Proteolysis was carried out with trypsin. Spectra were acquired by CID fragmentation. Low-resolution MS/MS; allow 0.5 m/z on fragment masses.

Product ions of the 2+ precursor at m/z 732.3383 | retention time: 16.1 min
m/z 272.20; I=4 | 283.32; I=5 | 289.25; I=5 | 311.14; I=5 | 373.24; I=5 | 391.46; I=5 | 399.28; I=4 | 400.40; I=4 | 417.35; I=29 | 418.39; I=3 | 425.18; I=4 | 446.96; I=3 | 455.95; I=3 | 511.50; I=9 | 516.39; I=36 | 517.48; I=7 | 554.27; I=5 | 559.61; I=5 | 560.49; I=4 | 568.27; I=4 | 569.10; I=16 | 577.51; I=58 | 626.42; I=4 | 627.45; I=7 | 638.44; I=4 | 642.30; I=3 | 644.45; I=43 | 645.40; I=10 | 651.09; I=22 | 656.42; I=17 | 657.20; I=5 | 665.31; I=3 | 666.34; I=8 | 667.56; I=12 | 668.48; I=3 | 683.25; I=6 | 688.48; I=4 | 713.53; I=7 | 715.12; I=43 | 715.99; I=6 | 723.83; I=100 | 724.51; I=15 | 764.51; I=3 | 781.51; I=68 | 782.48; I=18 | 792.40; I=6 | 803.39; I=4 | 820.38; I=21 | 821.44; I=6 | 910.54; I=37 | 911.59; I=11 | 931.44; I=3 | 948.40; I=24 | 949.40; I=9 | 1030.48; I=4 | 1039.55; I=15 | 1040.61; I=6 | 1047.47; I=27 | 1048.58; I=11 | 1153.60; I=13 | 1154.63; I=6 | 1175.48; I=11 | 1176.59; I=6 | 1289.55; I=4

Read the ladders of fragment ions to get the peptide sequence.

With m/z 732.3383 and charge 2+, the precursor has a neutral mass of 1462.662 Da.

The y ions, taken from the C-terminus, build up from water plus a proton (19.018):
y2 289.25: +270.23 = a gap that may be N + R (this step gives no order)
y3 417.35: +128.10 = K/Q
y4 516.39: +99.04 = V
y5 644.45: +128.06 = K/Q
y6 781.51: +137.06 = H
y7 910.54: +129.03 = E
y8 1039.55: +129.01 = E
y9 1153.60: +114.05 = N
Difference between MH+ and the last y ion: 310.07 = a gap that may be F + Y, or M(+15.99) + Y (this step gives no order)

b fragments, read from the N-terminus, starting with one proton (1.007):
b2 311.14: +310.13 = a gap that may be F + Y, or M(+15.99) + Y (this step gives no order)
b3 425.18: +114.04 = N
b4 554.27: +129.09 = E
b5 683.25: +128.98 = E
b6 820.38: +137.13 = H
b7 948.40: +128.02 = K/Q
b8 1047.47: +99.07 = V
b9 1175.48: +128.01 = K/Q
b10 1289.55: +114.07 = N
Going from the last b ion to the whole peptide (MH+ minus water): 156.11 = R

Sequence with mass gaps: [310.13 Da]NEEH(K/Q)V(K/Q)NR.

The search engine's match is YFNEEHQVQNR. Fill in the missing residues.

310.13 = YF (calculated 310.132)
Its calculated mass is 1462.659 Da, and the precursor gives 1462.662.

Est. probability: 0.99
Peak assignments: 272.20 -> y2-NH3 | 283.32 -> a2 | 289.25 -> y2 | 311.14 -> b2 | 391.46 -> y6++ | 399.28 -> y3-H2O | 417.35 -> y3 | 418.39 -> y3 M+1 | 425.18 -> b3 | 455.95 -> y7++ | 511.50 -> y8-H2O++ | 516.39 -> y4 | 517.48 -> y4 M+1 | 554.27 -> b4 | 577.51 -> y9++ | 626.42 -> y5-H2O | 627.45 -> y5-NH3 | 644.45 -> y5 | 645.40 -> y5 M+1 | 651.09 -> y10++ | 665.31 -> b5-H2O | 666.34 -> b5-NH3 | 683.25 -> b5 | 764.51 -> y6-NH3 | 781.51 -> y6 | 782.48 -> y6 M+1 | 792.40 -> a6 | 803.39 -> b6-NH3 | 820.38 -> b6 | 821.44 -> b6 M+1 | 910.54 -> y7 | 911.59 -> y7 M+1 | 931.44 -> b7-NH3 | 948.40 -> b7 | 949.40 -> b7 M+1 | 1030.48 -> b8-NH3 | 1039.55 -> y8 | 1040.61 -> y8 M+1 | 1047.47 -> b8 | 1048.58 -> b8 M+1 | 1153.60 -> y9 | 1154.63 -> y9 M+1 | 1175.48 -> b9 | 1176.59 -> b9 M+1 | 1289.55 -> b10